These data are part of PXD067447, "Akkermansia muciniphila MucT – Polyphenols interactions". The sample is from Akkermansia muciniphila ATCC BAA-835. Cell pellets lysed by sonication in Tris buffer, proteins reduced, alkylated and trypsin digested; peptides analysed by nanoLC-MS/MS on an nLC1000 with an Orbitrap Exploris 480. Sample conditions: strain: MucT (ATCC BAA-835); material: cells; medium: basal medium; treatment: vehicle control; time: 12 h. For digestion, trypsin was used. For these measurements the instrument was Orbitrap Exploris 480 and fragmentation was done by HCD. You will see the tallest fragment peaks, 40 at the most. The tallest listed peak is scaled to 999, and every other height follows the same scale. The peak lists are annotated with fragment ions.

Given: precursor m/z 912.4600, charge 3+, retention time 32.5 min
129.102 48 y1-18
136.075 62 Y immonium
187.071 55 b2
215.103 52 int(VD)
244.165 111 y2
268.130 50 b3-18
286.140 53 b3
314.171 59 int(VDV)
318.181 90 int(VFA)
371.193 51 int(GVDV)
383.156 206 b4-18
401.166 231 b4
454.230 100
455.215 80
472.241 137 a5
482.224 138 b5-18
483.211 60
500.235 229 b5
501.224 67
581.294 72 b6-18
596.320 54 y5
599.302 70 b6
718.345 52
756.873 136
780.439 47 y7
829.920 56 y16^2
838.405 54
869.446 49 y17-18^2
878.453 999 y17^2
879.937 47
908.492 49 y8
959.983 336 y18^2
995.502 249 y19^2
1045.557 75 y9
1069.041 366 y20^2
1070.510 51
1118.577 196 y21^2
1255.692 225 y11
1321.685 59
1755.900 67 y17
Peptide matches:
1. EGVDVVFAYPGGASMPIHQALSHQPK 99%
PTMs: none | Formula: C123H187N33O36S | Calculated monoisotopic mass: 2734.3537 Da | Mass error: +1.6 ppm | Share of listed intensity explained: 86% | Organism: Akkermansia muciniphila | Observed mass: 2734.358 Da